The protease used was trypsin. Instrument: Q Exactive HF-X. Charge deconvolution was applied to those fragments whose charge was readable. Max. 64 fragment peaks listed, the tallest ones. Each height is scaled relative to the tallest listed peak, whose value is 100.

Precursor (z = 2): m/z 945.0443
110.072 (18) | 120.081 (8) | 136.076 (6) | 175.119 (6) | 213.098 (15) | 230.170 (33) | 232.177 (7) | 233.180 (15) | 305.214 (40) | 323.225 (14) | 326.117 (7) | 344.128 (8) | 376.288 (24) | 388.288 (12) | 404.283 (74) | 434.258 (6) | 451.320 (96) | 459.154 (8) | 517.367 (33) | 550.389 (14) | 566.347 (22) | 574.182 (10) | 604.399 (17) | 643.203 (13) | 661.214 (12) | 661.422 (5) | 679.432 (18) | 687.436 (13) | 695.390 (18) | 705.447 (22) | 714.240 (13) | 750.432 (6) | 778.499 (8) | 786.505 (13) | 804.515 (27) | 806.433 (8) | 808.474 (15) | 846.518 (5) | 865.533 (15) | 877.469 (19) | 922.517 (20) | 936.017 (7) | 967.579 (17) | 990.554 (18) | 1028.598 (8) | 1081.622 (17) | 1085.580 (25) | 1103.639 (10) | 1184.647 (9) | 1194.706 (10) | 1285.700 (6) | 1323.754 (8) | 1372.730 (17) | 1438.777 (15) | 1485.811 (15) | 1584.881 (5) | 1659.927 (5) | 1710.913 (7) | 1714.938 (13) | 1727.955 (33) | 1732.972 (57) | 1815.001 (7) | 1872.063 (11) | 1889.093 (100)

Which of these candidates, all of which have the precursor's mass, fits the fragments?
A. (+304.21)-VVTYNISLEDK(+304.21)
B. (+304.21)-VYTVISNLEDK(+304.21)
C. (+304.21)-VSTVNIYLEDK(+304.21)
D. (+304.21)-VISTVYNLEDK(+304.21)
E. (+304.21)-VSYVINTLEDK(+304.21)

The answer is D. How many b and y ions match? 12 for A, 12 for B, 10 for C, 20 for D and 10 for E.

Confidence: 0.99
Fragment ions: 136.076 -> immonium Y, 305.214 -> tag ion, 376.288 -> a1, 404.283 -> b1, 451.320 -> y1, 517.367 -> b2, 566.347 -> y2, 604.399 -> b3, 687.436 -> b4-H2O, 695.390 -> y3, 705.447 -> b4, 786.505 -> b5-H2O, 804.515 -> b5, 808.474 -> y4, 922.517 -> y5, 967.579 -> b6, 1081.622 -> b7, 1085.580 -> y6, 1184.647 -> y7, 1194.706 -> b8, 1285.700 -> y8, 1323.754 -> b9, 1372.730 -> y9, 1438.777 -> b10, 1485.811 -> y10, 1889.093 -> precursor